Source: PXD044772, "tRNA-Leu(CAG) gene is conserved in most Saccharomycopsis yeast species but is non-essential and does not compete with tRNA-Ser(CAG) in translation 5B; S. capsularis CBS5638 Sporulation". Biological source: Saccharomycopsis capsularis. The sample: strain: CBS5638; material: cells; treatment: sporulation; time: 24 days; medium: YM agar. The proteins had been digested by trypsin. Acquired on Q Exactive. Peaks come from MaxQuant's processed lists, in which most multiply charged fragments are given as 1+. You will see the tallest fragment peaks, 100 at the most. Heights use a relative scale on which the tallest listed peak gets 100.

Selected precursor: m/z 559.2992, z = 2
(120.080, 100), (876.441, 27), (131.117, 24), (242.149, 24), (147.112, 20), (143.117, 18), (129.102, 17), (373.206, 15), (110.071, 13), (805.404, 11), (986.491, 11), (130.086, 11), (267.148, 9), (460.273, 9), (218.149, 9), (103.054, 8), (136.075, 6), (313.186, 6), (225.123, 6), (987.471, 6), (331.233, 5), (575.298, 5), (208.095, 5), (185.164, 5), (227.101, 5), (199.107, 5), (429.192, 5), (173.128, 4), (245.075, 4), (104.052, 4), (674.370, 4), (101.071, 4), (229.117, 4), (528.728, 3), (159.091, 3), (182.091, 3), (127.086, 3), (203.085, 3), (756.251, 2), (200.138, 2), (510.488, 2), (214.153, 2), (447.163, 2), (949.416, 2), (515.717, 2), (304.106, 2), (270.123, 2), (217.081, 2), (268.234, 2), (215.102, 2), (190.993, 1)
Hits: {"IQAMVDELAK": 0.99}
Formula: C48H84N12O16S
Precursor error: -0.9 ppm
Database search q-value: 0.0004
Source protein: Pentafunctional AROM polypeptide (DASC09_047580, A0AAV5QRL4)
Peak annotations:
ion	m/z
y1	147.11
y2	218.15
y3	331.23
y4	460.27
y5	575.30
y6	674.37
y7	805.40
y8	876.44
b2	242.15
b3	313.19
y1-H2O	129.10
y1-NH3	130.09
y2-H2O	200.14
y9-H2O	986.49
y9-NH3	987.47
b2-NH3	225.12
a2	214.15
imm(Q)	101.07
imm(M)	104.05